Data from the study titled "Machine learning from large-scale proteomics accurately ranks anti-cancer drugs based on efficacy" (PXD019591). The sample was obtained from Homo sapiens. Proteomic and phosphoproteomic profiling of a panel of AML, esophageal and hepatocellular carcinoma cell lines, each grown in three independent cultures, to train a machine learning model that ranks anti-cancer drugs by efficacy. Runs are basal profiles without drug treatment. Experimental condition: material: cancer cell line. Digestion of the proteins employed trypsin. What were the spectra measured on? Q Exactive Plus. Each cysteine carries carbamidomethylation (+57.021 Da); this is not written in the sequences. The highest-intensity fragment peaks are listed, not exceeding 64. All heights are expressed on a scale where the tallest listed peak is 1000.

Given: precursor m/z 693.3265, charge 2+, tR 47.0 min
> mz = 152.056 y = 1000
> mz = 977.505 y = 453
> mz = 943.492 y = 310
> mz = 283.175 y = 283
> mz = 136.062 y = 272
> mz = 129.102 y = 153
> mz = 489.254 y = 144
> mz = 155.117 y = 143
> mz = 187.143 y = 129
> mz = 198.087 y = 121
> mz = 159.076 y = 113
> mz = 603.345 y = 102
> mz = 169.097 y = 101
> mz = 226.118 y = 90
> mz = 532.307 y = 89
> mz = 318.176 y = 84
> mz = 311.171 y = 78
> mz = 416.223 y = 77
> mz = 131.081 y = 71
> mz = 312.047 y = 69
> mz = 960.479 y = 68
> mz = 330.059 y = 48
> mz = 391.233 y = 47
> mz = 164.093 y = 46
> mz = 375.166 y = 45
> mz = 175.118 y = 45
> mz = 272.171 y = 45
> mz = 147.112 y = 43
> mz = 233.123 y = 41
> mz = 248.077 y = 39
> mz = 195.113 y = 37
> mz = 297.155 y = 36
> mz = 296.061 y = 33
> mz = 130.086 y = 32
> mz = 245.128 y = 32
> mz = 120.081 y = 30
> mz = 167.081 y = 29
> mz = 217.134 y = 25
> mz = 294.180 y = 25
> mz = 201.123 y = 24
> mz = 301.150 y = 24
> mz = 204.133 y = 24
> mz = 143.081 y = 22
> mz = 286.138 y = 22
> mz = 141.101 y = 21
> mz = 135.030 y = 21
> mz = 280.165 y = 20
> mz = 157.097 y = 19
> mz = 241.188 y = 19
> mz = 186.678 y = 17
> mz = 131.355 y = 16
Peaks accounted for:
* 147.11 = y1 +K
* 204.13 = y2 +G
* 318.18 = y3 +N
* 532.31 = y5 +TI
* 603.35 = y6 +A
* 977.51 = y9 +PNY
* 489.25 = y9²⁺
* 296.06 = b3 +AGS[+79.9663]
* 129.10 = y1-H2O
* 130.09 = y1-NH3
* 301.15 = y3-NH3
* 960.48 = y9-NH3
* 198.09 = b3-H3PO4
* 311.17 = b4-H3PO4
* 375.17 = int. PNY
Peptide matches:
  AGS[+79.9663]LPNYATINGK (99%)
Modifications: phosphorylation on S3; Precursor mass error: -0.3 ppm; Matched intensity: 31%; Bond coverage: 7 of 12; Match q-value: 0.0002; Species: Homo sapiens; Observed mass: 1384.638 Da; Order taken from the database: A1-S3, P5-Y7, T9-I10